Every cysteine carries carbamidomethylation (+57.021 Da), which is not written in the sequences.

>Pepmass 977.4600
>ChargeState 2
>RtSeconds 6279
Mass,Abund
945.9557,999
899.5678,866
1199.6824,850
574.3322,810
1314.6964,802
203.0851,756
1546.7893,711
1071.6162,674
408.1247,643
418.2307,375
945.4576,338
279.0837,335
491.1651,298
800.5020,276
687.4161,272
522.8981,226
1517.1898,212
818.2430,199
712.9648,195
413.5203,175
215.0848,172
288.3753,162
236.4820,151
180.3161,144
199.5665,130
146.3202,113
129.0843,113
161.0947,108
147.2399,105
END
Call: M[Oxidation]METMDQGDVIIRPSSK 75% / MM[Oxidation]ETMDQGDVIIRPSSK 25%
Protein match: Transcription elongation factor SPT6 (SUPT6H, Q7KZ85) | Species: Homo sapiens | Neutral mass: 1952.905 Da
Fragment ions for the leading candidate:
899.5678 → y8
1199.6824 → y11
574.3322 → y5
1314.6964 → y12
1546.7893 → y14
1071.6162 → y10
408.1247 → b3
418.2307 → y4
945.4576 → parent-CH4SO++
279.0837 → b2
491.1651 → b4-H2O
800.5020 → y7
687.4161 → y6
215.0848 → b2-CH4SO

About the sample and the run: The analysed material came from Homo sapiens. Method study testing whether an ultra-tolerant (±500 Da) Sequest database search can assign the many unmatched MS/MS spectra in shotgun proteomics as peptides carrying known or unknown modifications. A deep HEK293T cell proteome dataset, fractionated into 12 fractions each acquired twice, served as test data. The sample: strain: HEK293T; material: cells; method: Q Exactive, data-dependent MS/MS. Digest: trypsin. The fragmentation method was HCD.